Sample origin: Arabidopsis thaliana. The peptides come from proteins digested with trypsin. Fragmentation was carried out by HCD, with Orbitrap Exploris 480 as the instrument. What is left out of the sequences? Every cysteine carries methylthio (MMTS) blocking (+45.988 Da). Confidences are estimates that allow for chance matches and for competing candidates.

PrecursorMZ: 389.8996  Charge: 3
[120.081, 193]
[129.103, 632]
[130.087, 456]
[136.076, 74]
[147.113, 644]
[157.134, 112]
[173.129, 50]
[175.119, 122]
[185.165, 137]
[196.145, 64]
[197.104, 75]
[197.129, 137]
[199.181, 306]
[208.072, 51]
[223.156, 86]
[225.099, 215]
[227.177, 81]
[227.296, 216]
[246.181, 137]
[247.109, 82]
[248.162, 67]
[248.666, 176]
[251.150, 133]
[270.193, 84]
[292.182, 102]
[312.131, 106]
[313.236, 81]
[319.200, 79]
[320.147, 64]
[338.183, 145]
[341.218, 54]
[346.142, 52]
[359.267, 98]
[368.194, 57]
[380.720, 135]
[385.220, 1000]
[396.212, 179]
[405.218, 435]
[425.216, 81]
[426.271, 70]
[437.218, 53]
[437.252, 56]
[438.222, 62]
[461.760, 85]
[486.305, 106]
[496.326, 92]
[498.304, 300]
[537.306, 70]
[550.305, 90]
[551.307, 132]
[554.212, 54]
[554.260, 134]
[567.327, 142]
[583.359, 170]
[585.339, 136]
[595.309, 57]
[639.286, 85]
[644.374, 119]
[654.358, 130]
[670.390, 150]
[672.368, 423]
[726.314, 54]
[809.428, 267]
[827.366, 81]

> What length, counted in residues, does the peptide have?
10 amino acid residues.

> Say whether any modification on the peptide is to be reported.
None to report.

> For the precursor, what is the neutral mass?
Result 1166.677 Da; calc: (m/z − 1.00728) × 3.

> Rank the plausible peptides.
RIDLSSHIVK (prob. 0.99)

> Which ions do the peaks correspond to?
147.113 [y1]; 246.181 [y2]; 359.267 [y3]; 496.326 [y4]; 248.666 [y4^2]; 583.359 [y5]; 292.182 [y5^2]; 670.390 [y6]; 270.193 [b2]; 385.220 [b3]; 498.304 [b4]; 585.339 [b5]; 672.368 [b6]; 809.428 [b7]; 405.218 [b7^2]; 461.760 [b8^2]; 129.103 [y1-H2O]; 130.087 [y1-NH3]; 368.194 [b3-NH3]; 567.327 [b5-H2O]; 654.358 [b6-H2O]; 396.212 [b7-H2O^2]; 644.374 [a6]; 197.104 [int. SH-CO]; 223.156 [int. HI-CO]; 225.099 [int. SH]; 251.150 [int. HI]; 312.131 [int. SSH]; 338.183 [int. SHI]; 425.216 [int. LSSH]; 437.252 [int. SHIV]

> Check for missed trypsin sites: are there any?
1; cleavage was missed after R1.

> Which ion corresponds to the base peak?
That's b3 at m/z 385.220, in other words the first 3 residues (RID), charge 1+.

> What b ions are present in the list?
b2, b3, b4, b5, b6, b7 and b8.